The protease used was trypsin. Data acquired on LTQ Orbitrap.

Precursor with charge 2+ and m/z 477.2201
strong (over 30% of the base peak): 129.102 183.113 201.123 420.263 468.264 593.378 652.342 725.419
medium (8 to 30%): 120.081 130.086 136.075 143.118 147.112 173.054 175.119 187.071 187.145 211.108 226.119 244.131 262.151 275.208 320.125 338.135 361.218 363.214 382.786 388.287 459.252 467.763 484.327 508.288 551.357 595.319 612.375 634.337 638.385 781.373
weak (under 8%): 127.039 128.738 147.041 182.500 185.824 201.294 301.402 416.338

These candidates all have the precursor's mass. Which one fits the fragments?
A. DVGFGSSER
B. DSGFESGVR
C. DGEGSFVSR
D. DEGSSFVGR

Result: C, DGEGSFVSR. Totals of matched b and y ions: 1 for A, 1 for B, 8 for C and 2 for D.

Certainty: 0.99
Peak identities:
* 175.12 = y1 +R
* 262.15 = y2 +S
* 361.22 = y3 +V
* 508.29 = y4 +F
* 595.32 = y5 +S
* 652.34 = y6 +G
* 781.37 = y7 +E
* 173.05 = b2 +DG
* 634.34 = y6-H2O
* 120.08 = imm F